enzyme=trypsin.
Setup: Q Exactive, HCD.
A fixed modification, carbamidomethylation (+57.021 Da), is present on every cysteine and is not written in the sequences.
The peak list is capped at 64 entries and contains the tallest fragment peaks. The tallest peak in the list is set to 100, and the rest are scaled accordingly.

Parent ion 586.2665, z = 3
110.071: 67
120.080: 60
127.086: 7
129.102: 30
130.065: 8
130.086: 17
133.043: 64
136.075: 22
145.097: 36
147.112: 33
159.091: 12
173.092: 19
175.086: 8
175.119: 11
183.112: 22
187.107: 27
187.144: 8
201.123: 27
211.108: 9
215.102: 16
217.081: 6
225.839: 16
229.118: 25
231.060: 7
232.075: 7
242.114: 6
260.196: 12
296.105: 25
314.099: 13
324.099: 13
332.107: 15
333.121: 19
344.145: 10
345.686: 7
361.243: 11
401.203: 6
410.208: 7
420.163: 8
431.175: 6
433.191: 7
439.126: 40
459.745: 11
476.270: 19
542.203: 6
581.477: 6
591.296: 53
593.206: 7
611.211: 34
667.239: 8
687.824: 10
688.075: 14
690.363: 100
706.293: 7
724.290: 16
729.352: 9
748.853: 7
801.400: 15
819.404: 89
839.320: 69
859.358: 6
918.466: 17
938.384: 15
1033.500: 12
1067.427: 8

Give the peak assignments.
m/z 147.112: y1 +K
m/z 260.196: y2 +L
m/z 361.243: y3 +T
m/z 476.270: y4 +D
m/z 591.296: y5 +D
m/z 690.363: y6 +V
m/z 345.686: y6++
m/z 819.404: y7 +E
m/z 410.208: y7++
m/z 918.466: y8 +V
m/z 459.745: y8++
m/z 1033.500: y9 +D
m/z 173.092: b2 +TA
m/z 333.121: b3 +C
m/z 611.211: b5 +YD
m/z 724.290: b6 +I
m/z 839.320: b7 +D
m/z 938.384: b8 +V
m/z 1067.427: b9 +E
m/z 129.102: y1-H2O
m/z 130.086: y1-NH3
m/z 801.400: y7-H2O
m/z 401.203: y7-H2O++
m/z 145.097: a2
m/z 187.107: int(DV-CO)
m/z 201.123: int(DI-CO)
m/z 215.102: int(DV)
m/z 217.081: int(DT)
m/z 229.118: int(DI)
m/z 231.060: int(DD)
m/z 232.075: int(AC)
m/z 296.105: int(CY-CO)
m/z 314.099: int(DDT-H2O)
m/z 324.099: int(CY)
m/z 332.107: int(DDT)
m/z 344.145: int(DID)
m/z 431.175: int(VDDT)
m/z 439.126: int(CYD)
m/z 133.043: imm. C(cam)
m/z 136.075: imm. Y

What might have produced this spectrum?
TACYDIDVEVDDTLK (prob. 99%)

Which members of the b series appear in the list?
b2, b3, b5, b6, b7, b8 and b9.

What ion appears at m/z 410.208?
The annotation at m/z 410.208 is y7++, which stands for the last 7 residues (EVDDTLK), charge 2+.

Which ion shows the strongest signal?
m/z 690.363 is due to y6, that is, the last 6 residues (VDDTLK), charge 1+.

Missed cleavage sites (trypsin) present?
None were missed.